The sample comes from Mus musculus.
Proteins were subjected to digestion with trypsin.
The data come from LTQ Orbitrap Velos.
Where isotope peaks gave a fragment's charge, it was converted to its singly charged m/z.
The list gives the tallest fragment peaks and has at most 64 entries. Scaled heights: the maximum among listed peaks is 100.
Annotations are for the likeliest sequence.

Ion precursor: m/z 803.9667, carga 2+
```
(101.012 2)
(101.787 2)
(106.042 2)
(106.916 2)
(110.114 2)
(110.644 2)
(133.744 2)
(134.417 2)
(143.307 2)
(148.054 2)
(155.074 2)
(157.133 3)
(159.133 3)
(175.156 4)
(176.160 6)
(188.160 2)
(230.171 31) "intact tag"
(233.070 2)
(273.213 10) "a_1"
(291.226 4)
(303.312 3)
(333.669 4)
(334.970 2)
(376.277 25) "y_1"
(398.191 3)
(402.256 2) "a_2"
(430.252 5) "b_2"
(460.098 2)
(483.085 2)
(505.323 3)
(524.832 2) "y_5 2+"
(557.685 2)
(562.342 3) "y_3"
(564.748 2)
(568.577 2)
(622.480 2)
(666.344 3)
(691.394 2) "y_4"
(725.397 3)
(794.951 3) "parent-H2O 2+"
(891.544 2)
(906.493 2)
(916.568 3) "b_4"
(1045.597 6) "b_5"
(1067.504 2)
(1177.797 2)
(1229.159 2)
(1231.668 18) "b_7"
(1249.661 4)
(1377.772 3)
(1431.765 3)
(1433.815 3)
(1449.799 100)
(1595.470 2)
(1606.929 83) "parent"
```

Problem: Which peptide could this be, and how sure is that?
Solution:
- [+229.1629]-AEEK[+229.1629]EADK[+229.1629] | 95%

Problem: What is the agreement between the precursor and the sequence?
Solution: Against the calculated m/z of 803.9664, the error is +0.4 ppm.

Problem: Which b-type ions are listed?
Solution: b2, b4, b5 and b7.